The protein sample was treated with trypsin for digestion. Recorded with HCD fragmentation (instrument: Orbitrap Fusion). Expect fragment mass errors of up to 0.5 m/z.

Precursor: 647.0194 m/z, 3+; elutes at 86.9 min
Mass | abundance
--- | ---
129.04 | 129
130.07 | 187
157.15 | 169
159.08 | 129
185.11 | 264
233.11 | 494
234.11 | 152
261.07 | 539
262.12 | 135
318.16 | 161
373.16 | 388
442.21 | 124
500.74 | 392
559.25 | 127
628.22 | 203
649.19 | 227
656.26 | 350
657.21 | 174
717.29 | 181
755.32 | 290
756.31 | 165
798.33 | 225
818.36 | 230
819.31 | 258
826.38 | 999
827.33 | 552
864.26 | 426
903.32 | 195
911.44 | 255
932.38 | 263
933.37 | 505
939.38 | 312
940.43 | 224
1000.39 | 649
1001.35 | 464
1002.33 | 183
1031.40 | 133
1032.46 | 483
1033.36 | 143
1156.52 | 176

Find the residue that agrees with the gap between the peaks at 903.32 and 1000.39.
The gap amounts to 97.07; the matching residue is proline (P) at residue mass 97.05.

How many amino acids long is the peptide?
It contains 17 residues.

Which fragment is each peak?
373.16 is y3 +PEK; 559.25 is y4 +W; 717.29 is y6 +SA; 903.32 is y8 +SV; 1000.39 is y9 +P; 500.74 is y9(2+); 656.26 is b5; 755.32 is b6 +V; 826.38 is b7 +A; 939.38 is b8 +I; 442.21 is a4; 628.22 is a5; 129.04 is a1 or y1-18; 798.33 is y7-18 or a7; 159.08 is immonium W; 657.21 is b5 M+1; 756.31 is b6 M+1; 827.33 is b7 M+1; 940.43 is b8 M+1; 1001.35 is y9 M+1

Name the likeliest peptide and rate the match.
RLAEWVAIPSVSAWPEK
Assignment confidence: 0.99

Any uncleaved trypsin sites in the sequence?
Cleavage was missed after R1, for a total of 1.

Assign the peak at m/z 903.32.
Ion: y8. m/z: 903.32. Corresponds to the last 8 residues (SVSAWPEK), charge 1+.

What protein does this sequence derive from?
Cytosolic non-specific dipeptidase (cndp2.S, Q7T0R7), residues 21 to 37; number of other genes with the same peptide: 1.